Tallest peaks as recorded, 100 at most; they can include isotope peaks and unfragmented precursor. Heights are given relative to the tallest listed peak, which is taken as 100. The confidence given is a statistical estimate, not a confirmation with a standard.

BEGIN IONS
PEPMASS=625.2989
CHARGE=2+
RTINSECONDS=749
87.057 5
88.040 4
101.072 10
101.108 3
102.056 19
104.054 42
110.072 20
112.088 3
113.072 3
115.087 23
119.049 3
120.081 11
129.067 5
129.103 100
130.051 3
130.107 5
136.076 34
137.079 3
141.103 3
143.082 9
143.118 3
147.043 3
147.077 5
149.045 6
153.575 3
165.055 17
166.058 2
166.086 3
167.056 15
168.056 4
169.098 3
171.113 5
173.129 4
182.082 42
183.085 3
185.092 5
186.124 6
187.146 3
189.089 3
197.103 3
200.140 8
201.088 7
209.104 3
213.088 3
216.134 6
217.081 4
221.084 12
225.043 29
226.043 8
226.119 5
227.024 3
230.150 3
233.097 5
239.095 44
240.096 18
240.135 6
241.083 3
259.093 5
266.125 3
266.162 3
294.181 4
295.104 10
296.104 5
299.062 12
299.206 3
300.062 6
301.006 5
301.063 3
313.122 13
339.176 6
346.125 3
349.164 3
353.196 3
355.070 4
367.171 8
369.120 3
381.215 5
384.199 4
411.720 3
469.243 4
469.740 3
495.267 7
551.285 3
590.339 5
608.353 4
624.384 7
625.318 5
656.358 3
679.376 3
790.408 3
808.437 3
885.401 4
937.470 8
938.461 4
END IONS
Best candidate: AASHKLAEEMY (very strong, 99%)
Formula: C54H84N14O18S
Calculated mass: 1248.5809 Da
Precursor mass error: +1.9 ppm
Bonds covered: 8 of 10
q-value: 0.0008
Residues the ladder does not order: S3-H4
Fragment assignments: 101.108 imm K, 102.056 imm E, 104.054 imm M, 110.072 imm H, 115.087 a_2, 136.076 imm Y, 137.079 imm Y iso1, 143.082 b_2, 182.082 y_1, 183.085 y_1 iso1, 313.122 y_2, 339.176 a_4, 349.164 b_4-H2O, 353.196 int SHK, 367.171 b_4, 469.243 b_9++, 495.267 b_5, 590.339 b_6-H2O, 608.353 b_6, 679.376 b_7, 790.408 b_8-H2O, 808.437 b_8, 937.470 b_9

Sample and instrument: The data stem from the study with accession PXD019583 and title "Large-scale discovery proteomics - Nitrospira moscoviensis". Species of origin: Nitrospira moscoviensis. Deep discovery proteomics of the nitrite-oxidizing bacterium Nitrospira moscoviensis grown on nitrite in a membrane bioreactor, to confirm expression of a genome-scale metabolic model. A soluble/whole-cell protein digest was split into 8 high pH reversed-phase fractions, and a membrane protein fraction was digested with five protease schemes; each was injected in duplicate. Experimental condition: strain: M-1; genome: NZ_CP011801.1; material: cells; medium: NOB mineral salts medium with nitrite; setting: membrane bioreactor, steady state; extract: membrane protein fraction (DDM solubilised). The protease here was chymotrypsin. Instrument for these spectra: Q Exactive.